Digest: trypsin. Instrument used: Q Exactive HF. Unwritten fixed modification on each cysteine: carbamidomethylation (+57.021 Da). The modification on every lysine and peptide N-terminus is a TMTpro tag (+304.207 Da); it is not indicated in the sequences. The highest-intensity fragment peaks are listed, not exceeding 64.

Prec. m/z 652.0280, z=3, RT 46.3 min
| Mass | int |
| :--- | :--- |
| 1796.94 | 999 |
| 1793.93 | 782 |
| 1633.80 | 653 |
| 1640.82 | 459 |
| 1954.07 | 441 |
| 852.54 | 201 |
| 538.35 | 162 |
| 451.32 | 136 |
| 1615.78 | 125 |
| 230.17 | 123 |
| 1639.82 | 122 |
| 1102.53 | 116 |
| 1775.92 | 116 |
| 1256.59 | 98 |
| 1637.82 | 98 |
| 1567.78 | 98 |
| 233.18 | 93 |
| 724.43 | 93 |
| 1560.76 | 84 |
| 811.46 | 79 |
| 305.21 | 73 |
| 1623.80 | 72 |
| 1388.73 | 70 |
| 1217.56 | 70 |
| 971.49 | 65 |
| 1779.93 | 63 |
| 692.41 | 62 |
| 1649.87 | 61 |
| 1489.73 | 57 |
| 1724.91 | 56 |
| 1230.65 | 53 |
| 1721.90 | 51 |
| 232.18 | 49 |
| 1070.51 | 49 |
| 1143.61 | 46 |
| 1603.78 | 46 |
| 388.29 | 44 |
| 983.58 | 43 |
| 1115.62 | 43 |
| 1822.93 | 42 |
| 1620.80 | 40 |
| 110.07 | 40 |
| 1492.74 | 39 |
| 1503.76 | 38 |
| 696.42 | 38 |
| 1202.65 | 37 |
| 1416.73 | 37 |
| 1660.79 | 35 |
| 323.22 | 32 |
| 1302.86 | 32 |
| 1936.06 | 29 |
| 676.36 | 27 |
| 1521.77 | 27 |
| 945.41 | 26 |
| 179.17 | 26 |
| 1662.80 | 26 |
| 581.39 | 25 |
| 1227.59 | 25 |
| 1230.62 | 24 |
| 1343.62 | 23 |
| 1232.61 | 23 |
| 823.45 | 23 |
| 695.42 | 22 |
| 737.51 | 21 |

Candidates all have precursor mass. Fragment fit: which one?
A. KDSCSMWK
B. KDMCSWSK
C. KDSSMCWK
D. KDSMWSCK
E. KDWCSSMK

B, sequence KDMCSWSK. Matches (b and y ions) = 6 for A, 14 for B, 6 for C, 6 for D and 6 for E.

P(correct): 0.99
Peaks accounted for:
parent: 1954.07
b2: 852.54
y2: 538.35
y1: 451.32
y6: 1102.53
y3: 724.43
y4: 811.46
intact tag: 305.21
a6: 1388.73
y7: 1217.56
y5: 971.49
b5: 1230.65
b4: 1143.61
b3: 983.58
a4: 1115.62
b7: 1503.76
a5: 1202.65
b6: 1416.73
b1: 737.51